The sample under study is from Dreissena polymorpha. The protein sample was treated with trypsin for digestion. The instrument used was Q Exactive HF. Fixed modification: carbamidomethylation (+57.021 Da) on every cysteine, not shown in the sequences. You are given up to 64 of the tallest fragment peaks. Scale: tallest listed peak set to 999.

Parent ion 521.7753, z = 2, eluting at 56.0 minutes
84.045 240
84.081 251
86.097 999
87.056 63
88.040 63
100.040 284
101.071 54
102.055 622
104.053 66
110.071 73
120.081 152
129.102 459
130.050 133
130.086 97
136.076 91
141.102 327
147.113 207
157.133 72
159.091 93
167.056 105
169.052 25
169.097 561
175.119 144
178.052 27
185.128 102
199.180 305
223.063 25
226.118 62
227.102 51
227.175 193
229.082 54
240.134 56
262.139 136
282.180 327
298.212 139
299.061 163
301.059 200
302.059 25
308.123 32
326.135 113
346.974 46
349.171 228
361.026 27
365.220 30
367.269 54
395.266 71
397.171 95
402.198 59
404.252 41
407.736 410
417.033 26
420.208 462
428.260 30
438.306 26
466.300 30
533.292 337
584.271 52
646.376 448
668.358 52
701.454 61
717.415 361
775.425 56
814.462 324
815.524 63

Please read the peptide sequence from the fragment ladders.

Converting the precursor at m/z 521.7753 (2+) to neutral mass gives 1041.536 Da.

The y series goes from the C-terminus, and its starting value is water plus a proton (19.018):
y1 147.113: +128.095 = K
y2 262.139: +115.026 = D
y3 349.171: +87.032 = S
y4 420.208: +71.037 = A
y5 533.292: +113.084 = L/I
y6 646.376: +113.084 = L/I
y7 717.415: +71.039 = A
y8 814.462: +97.047 = P
Whole peptide (MH+) minus the last y ion: 228.08 = a gap that fits M + P, or N + N (order open)

Reading from the N-terminal end, the b series starts at a proton (1.007):
b1 100.040: +99.033 = G with the terminal +42.01
b2 229.082: +129.042 = E
b3 326.135: +97.053 = P
b4 397.171: +71.036 = A

The peptide matched here is (+42.01)-GEPALIASDK; its mass is calculated as 1041.534 Da. Caveat: nothing in these steps tells L from I.

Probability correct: 99%
Marked peaks: Imm-E-H2O 84.045 | Imm-K-NH3 84.081 | Imm-L/I 86.097 | Imm-D 88.040 | b1 100.040 | Imm-E 102.055 | y1-H2O 129.102 | y1-NH3 130.086 | PA-CO internal 141.102 | y1 147.113 | AL-CO internal 157.133 | PA internal 169.097 | AL internal 185.128 | LI-CO internal 199.180 | EP internal 227.102 | LI internal 227.175 | b2 229.082 | y2 262.139 | PAL internal 282.180 | ALI internal 298.212 | b3-H2O 308.123 | b3 326.135 | y3 349.171 | PALI internal 395.266 | b4 397.171 | y4-H2O 402.198 | y8²⁺ 407.736 | y4 420.208 | PALIA internal 466.300 | y5 533.292 | y6 646.376 | y7 717.415 | y8 814.462